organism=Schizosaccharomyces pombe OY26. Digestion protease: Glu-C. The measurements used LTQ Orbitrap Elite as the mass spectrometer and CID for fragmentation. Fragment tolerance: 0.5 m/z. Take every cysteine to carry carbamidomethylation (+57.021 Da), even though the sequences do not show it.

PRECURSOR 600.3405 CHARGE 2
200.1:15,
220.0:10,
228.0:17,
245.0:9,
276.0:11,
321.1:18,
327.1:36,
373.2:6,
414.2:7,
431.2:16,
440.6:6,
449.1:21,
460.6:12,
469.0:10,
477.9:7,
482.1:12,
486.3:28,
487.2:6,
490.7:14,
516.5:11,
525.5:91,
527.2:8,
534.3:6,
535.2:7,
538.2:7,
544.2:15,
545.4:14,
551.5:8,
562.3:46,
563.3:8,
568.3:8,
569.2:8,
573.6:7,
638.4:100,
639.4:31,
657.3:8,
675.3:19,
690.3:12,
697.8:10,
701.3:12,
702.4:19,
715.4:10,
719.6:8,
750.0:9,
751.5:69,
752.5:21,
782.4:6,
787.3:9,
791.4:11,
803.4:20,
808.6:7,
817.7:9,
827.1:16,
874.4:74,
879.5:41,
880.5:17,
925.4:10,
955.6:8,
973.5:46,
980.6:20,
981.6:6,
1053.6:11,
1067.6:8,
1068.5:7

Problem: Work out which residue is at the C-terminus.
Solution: Asparagine [N].

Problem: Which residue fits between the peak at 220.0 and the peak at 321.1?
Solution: Gap 101.1: threonine (T), residue mass 101.0.

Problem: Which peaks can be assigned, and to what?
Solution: 200.1 is a2; 220.0 is y2; 228.0 is b2; 321.1 is y3; 431.2 is y4-18; 449.1 is y4; 534.3 is b10^2+; 544.2 is y5-18; 562.3 is y5; 563.3 is y5 13C; 638.4 is b6; 639.4 is b6 13C; 657.3 is y6-18; 675.3 is y6; 751.5 is b7; 752.5 is b7 13C; 879.5 is b8; 880.5 is b8 13C; 955.6 is y9-17; 980.6 is b9; 981.6 is b9 13C; 1067.6 is b10

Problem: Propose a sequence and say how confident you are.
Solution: ARSPIILQTSN
Assignment confidence: 99%

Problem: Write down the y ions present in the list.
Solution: y2, y3, y4, y5 and y6.

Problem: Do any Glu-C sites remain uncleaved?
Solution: None were missed.